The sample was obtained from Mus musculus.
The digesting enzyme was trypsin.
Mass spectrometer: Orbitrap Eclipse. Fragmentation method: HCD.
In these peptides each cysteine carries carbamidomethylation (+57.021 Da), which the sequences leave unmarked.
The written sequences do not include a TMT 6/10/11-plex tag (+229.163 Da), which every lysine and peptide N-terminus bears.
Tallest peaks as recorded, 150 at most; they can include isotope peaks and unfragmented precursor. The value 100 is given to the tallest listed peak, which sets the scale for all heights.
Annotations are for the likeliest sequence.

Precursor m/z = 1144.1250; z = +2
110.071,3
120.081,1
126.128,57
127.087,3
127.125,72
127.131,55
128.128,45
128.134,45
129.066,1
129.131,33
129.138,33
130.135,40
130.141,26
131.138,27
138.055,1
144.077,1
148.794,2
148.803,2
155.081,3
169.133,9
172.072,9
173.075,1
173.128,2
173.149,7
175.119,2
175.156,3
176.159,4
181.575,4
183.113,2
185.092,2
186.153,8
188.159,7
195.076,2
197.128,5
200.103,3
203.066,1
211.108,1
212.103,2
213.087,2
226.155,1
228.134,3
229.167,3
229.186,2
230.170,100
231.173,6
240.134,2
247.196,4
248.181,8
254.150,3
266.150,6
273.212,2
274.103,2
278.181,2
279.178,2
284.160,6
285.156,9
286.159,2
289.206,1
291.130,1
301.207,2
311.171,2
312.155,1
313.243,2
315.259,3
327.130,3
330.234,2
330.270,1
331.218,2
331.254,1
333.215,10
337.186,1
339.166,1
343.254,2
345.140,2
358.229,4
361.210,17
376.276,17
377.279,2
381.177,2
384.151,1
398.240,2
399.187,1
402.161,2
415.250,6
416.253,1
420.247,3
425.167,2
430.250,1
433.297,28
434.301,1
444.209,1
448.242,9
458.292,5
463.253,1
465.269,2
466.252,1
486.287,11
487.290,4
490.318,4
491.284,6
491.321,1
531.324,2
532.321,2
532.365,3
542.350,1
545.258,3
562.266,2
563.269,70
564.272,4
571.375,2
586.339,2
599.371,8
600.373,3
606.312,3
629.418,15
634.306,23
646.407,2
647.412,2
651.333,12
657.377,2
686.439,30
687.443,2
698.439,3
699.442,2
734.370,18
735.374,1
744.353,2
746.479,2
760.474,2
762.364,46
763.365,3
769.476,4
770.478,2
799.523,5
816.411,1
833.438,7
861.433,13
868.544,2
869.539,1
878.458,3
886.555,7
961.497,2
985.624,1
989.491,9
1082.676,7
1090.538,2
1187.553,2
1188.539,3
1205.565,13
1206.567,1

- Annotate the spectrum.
  376.276 -> y1; 433.297 -> y2; 532.365 -> y3; 629.418 -> y4; 686.439 -> y5; 799.523 -> y6; 886.555 -> y7; 985.624 -> y8; 1082.676 -> y9; 361.210 -> b1; 448.242 -> b2; 563.269 -> b3; 634.306 -> b4; 762.364 -> b5; 861.433 -> b6; 989.491 -> b7; 1090.538 -> b8; 1205.565 -> b9; 868.544 -> y7-18; 545.258 -> b3-18; 744.353 -> b5-18; 1187.553 -> b9-18; 1188.539 -> b9-17; 333.215 -> a1; 420.247 -> a2; 606.312 -> a4; 734.370 -> a5; 833.438 -> a6; 961.497 -> a7; 127.087 -> int. GP-28; 155.081 -> int. GP; 169.133 -> int. PV-28; 185.092 -> int. DP-28; 197.128 -> int. PV; 200.103 -> int. AQ; 203.066 -> int. SD; 213.087 -> int. DP; 228.134 -> int. QV; 254.150 -> int. GPV; 266.150 -> int. PVS-18; 274.103 -> int. SDA; 284.160 -> int. PVS; 311.171 -> int. GPVG; 312.155 -> int. DPV; 327.130 -> int. QTD-18; 345.140 -> int. QTD; 399.187 -> int. DPVS; 402.161 -> int. SDAQ; 444.209 -> int. VQTD; 230.170 -> cleaved tag; 126.128 -> tag reporter; 127.125 -> tag reporter; 127.131 -> tag reporter; 128.128 -> tag reporter; 128.134 -> tag reporter; 129.131 -> tag reporter; 129.138 -> tag reporter; 130.135 -> tag reporter; 130.141 -> tag reporter; 131.138 -> tag reporter; 231.173 -> cleaved tag 13C; 377.279 -> y1 13C; 434.301 -> y2 13C; 564.272 -> b3 13C; 687.443 -> y5 13C; 735.374 -> a5 13C; 763.365 -> b5 13C; 1206.567 -> b9 13C

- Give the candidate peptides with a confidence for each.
  MSDAQVQTDPVSIGPVGK
Reliability: 99%

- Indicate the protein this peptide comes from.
  Breast carcinoma-amplified sequence 1 homolog (Bcas1, Q80YN3), residues 614 to 631.

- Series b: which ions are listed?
  b1, b2, b3, b4, b5, b6, b7, b8 and b9.